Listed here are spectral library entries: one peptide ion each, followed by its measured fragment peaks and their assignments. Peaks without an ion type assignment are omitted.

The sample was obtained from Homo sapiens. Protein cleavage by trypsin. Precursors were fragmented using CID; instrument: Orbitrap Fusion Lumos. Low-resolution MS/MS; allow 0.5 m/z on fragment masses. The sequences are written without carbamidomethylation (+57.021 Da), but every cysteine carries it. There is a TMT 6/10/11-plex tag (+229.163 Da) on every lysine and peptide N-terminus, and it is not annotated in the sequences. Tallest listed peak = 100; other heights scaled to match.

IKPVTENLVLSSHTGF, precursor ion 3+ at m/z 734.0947
350.8 7 b2^2
443.2 9 y4-18
448.9 5 b4^2
461.2 6 y4
499.3 6 b5^2
530.2 5 y5-18
563.9 15 b6^2
635.1 8 y6
677.5 100 b8^2
726.8 39 b9^2
748.2 9 y7
783.4 56 b10^2
818.0 21 b11-18^2
826.9 23 b11^2
861.5 42 b12-18^2
870.4 9 b12^2
Reliability: 0.99

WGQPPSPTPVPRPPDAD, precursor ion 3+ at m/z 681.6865
384.4 37 y7^2
441.9 15 b6^2
482.4 70 y9^2
514.3 13 y5
541.0 40 b8^2
581.5 82 y11^2
601.3 100 b3
602.4 18 b3 isotope
615.8 12 y12-18^2
624.7 5 y12^2
629.9 57 b10-18^2
639.0 37 b10^2
722.0 74 y14^2
765.6 18 b12^2
767.2 81 y7
768.3 22 y7 isotope
882.3 99 b6
883.4 26 b6 isotope
963.4 64 y9
964.6 25 y9 isotope
1062.4 4 b8-18
1064.4 9 y10
1065.3 5 y10 isotope
1080.4 27 b8
1081.5 12 b8 isotope
1143.6 5 y11-18
1161.5 8 y11
1162.4 6 y11 isotope
1276.6 9 b10
1277.7 9 b10 isotope
Reliability: 0.99